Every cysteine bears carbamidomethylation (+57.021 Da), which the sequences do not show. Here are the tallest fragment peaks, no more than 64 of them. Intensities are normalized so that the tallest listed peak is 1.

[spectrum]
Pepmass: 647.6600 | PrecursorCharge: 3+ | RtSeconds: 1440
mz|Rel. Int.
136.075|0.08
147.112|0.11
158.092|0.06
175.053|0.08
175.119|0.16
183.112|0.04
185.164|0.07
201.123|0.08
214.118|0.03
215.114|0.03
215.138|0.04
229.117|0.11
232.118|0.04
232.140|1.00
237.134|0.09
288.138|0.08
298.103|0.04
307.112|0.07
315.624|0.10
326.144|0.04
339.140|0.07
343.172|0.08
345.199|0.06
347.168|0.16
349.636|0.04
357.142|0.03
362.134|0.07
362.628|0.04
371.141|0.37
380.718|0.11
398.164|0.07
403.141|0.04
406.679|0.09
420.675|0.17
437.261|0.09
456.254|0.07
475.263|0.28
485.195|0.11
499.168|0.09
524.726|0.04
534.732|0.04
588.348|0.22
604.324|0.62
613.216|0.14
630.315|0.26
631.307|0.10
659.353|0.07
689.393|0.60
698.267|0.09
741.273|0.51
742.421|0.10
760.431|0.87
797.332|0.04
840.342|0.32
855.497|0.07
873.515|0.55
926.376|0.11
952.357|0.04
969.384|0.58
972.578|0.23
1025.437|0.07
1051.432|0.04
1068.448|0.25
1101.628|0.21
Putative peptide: (+43.01)-GTHCNQVEVIATLKDGR
Chance of being right: 0.99
Modifications: carbamylation on the N-terminus
Chemical formula: C79H133N27O28S
Monoisotopic mass: 1939.9534 Da
Bond coverage: 14 of 16
Measured neutral mass: 1939.958 Da
Peaks accounted for: 175.12 = y1, 232.14 = y2, 347.17 = y3, 475.26 = y4, 588.35 = y5, 689.39 = y6, 345.20 = y6++, 760.43 = y7, 380.72 = y7++, 873.52 = y8, 437.26 = y8++, 972.58 = y9, 1101.63 = y10, 339.14 = b3, 499.17 = b4, 613.22 = b5, 307.11 = b5++, 741.27 = b6, 371.14 = b6++, 840.34 = b7, 420.68 = b7++, 969.38 = b8, 485.20 = b8++, 1068.45 = b9, 534.73 = b9++, 158.09 = y1-NH3, 215.11 = y2-NH3, 742.42 = y7-H2O, 855.50 = y8-H2O, 298.10 = b5-H2O++, 362.13 = b6-H2O++, 362.63 = b6-NH3++, 952.36 = b8-NH3, 1051.43 = b9-NH3, 201.12 = internal VE-CO, 215.14 = internal TL, 229.12 = internal VE, 403.14 = internal CNQ

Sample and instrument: The sample was obtained from Homo sapiens. Experimental condition: material: lung tissue; clinical group: adjacent non-tumor lung; method: label-free LC-MS/MS, Q Exactive, basic reversed-phase fractionation; fraction: bRPLC fraction 03. Proteolysis was carried out with trypsin. The method of fragmentation was HCD.